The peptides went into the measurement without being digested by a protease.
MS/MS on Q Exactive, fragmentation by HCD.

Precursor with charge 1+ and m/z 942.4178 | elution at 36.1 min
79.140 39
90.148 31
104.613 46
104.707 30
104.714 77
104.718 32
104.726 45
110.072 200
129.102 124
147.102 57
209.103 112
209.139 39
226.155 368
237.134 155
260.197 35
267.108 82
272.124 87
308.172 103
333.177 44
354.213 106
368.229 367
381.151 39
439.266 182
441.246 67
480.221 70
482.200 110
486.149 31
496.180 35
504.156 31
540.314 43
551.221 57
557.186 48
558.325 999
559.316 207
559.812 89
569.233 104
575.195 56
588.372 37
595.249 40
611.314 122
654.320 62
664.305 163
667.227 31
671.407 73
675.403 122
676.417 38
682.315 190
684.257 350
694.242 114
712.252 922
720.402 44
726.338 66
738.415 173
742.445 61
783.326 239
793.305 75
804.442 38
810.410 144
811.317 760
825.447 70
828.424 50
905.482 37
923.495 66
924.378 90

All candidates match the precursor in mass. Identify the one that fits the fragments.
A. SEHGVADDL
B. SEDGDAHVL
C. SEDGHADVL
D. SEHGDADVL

The answer is B, SEDGDAHVL. Matched b and y ions: 2 for A, 8 for B, 4 for C and 3 for D.

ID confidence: 99%
Peak identities: imm(H) (110.072); int(AHV) (308.172); y3 (368.229); int(GDAH) (381.151); y4 (439.266); b5-18 (486.149); b5 (504.156); b6-18 (557.186); b6 (575.195); y6 (611.314); a7 (684.257); b7-18 (694.242); b7 (712.252); y7 (726.338); a8 (783.326); b8-18 (793.305); b8 (811.317)
Probable second peptide in the scan: AEALPKQSV (1+), giving b3 (272.124); y3 (333.177); y5 (558.325); y6 (671.407); b7 (738.415); y7 (742.445); b8 (825.447)